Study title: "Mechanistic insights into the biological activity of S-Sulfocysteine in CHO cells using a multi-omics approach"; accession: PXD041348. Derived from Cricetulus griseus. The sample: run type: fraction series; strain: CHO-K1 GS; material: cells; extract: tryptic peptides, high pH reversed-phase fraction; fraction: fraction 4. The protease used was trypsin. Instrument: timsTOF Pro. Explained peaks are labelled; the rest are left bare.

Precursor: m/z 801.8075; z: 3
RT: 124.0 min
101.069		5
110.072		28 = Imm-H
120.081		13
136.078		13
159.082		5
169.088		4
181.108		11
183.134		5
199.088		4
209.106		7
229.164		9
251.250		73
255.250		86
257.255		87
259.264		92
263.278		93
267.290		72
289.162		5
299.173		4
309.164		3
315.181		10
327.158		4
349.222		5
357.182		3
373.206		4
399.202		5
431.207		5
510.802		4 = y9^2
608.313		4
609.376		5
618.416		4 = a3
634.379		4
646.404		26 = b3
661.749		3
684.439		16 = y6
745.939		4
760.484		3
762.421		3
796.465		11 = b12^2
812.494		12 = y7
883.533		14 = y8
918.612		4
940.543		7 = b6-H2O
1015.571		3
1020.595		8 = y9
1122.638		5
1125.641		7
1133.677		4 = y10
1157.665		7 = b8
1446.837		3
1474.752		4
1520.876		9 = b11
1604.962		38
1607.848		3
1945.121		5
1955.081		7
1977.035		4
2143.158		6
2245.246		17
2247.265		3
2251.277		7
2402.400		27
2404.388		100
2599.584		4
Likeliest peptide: (tmtpro)-LVEPQSQALLHAQPIVSIR
Confidence: strong
Formula: C102[13C]7H184N28[15N]2O30
Monoisotopic mass: 2402.3970 Da
Mass error: +1.5 ppm
Bond coverage: 7 of 18
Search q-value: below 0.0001
Measured neutral mass: 2402.401 Da